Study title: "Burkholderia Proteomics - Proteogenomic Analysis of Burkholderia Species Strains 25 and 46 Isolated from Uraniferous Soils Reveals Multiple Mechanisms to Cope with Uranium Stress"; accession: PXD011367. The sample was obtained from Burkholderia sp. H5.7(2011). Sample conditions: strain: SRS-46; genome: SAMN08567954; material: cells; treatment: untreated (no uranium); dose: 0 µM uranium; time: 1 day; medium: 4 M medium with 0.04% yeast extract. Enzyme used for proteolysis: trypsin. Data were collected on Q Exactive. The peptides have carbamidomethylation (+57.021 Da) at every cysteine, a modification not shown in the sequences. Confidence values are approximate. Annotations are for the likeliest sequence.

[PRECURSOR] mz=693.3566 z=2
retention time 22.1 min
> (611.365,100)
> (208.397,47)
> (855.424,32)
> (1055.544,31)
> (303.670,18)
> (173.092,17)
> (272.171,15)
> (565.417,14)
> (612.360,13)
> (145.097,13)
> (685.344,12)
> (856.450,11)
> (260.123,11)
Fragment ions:
y2	272.17
y5	611.37
y7	855.42
y9	1055.54
b2	173.09
b3	260.12
a2	145.10
Sequence: TASASLEDPNKPR
How sure: confident, 99%
Alternative assignments: -
Molecular formula: C57H96N18O22
Theoretical neutral mass: 1384.6947 Da
Precursor mass error: +2.9 ppm
Matched intensity: 66%
Bonds covered: 6 of 12
Measured neutral mass: 1384.699 Da